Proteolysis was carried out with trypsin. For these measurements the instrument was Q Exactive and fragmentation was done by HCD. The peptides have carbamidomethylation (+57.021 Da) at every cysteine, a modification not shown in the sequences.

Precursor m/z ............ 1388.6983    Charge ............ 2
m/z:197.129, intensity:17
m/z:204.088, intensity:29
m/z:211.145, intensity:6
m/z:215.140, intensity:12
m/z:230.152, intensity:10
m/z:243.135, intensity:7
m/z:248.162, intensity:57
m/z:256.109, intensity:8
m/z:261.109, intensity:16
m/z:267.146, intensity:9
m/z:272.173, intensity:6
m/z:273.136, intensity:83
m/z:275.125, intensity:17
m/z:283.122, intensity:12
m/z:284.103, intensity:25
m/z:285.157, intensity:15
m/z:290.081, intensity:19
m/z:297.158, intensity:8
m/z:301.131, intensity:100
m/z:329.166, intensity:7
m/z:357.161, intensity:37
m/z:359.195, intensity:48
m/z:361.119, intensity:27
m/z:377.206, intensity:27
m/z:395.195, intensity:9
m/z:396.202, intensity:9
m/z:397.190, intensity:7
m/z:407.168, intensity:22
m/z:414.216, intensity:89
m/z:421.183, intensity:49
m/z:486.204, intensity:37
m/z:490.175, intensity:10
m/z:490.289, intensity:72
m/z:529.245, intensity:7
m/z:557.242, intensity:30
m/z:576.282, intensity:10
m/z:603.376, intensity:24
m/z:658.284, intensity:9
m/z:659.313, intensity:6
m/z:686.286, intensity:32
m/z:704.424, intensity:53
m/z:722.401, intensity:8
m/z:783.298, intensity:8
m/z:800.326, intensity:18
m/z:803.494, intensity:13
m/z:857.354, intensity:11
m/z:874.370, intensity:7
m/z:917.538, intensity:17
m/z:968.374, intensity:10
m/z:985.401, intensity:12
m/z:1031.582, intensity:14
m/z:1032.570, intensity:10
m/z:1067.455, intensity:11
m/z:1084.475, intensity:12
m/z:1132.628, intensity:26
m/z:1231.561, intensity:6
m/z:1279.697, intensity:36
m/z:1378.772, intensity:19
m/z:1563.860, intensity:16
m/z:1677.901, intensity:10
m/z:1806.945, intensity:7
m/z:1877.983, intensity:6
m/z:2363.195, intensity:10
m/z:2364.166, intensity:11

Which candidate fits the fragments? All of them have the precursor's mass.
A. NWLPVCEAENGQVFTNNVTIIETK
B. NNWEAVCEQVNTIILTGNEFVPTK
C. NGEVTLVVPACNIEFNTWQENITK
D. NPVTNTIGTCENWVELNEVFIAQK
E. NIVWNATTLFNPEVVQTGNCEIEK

A

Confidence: 0.90
Labelled peaks: 197.129 -> internal PV, 211.145 -> internal LP, 215.140 -> internal TI, 230.152 -> y2-H2O, 243.135 -> internal IE, 248.162 -> y2, 273.136 -> a2, 283.122 -> b2-H2O, 284.103 -> b2-NH3, 285.157 -> internal GQV, 290.081 -> internal CE, 301.131 -> b2, 357.161 -> internal PVC, 359.195 -> y3-H2O, 361.119 -> internal CEA, 377.206 -> y3, 396.202 -> b3-H2O, 397.190 -> b3-NH3, 414.216 -> b3, 486.204 -> internal PVCE, 490.289 -> y4, 557.242 -> internal PVCEA, 603.376 -> y5, 686.286 -> internal PVCEAE, 704.424 -> y6, 803.494 -> y7, 917.538 -> y8, 1031.582 -> y9, 1132.628 -> y10, 1279.697 -> y11, 1378.772 -> y12, 1563.860 -> y14, 1677.901 -> y15, 1806.945 -> y16, 1877.983 -> y17, 2363.195 -> y21